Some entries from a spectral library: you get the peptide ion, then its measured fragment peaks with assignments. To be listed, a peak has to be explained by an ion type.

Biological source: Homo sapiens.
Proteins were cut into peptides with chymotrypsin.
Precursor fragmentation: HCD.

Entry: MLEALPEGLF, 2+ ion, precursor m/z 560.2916
120.081	625	imm(F)
143.118	109	int. GL-CO
166.087	999	y1
171.113	64	int. GL
183.150	143	int. LP-CO
185.129	33	int. AL
187.072	30	int. EG
199.108	69	int. PE-CO
201.087	42	int. EA
211.144	76	int. LP
217.137	259	a2
225.124	26	int. LE-H2O
227.103	197	int. PE
243.134	56	int. LE
245.132	211	b2
279.171	115	y2
284.125	353	int. PEG
314.172	287	int. LEA
318.180	52	y3-H2O
340.187	31	int. LPE
374.175	186	b3
397.209	294	int. LPEG
417.218	23	a4
427.202	66	b4-H2O
427.256	99	int. LEAL
445.213	435	b4
530.302	192	a5
540.287	29	b5-H2O
544.278	55	y5-H2O
558.297	330	b5
562.288	548	y5
655.350	45	b6
675.373	35	y6
813.419	136	a8
823.401	38	b8-H2O
841.413	397	b8
926.501	35	a9
954.499	60	b9
Confidence in the match: 99%

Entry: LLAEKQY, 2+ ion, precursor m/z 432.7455
101.071	27	imm(Q)
136.076	62	imm(Y)
157.134	32	int. LA-CO
173.093	23	int. AE-CO
182.082	66	y1
185.129	52	int. LA
199.181	999	a2
201.088	41	int. AE
227.176	239	b2
240.135	192	int. EK-H2O
257.162	50	int. KQ
258.146	65	int. EK
292.130	171	y2-H2O
293.114	145	y2-NH3
298.214	17	b3
310.141	136	y2
311.173	27	int. AEK-H2O
314.172	44	int. LAE
329.183	143	int. AEK
368.194	24	int. EKQ-H2O
386.205	52	int. EKQ
421.210	20	y3-NH3
438.237	227	y3
442.268	35	int. LAEK
457.242	336	int. AEKQ
549.269	24	y4-H2O
550.253	11	y4-NH3
567.279	66	y4
620.306	23	y5-H2O
621.290	51	y5-NH3
638.317	258	y5
683.411	16	b6
734.375	16	y6-NH3
751.401	72	y6
Confidence in the match: 99%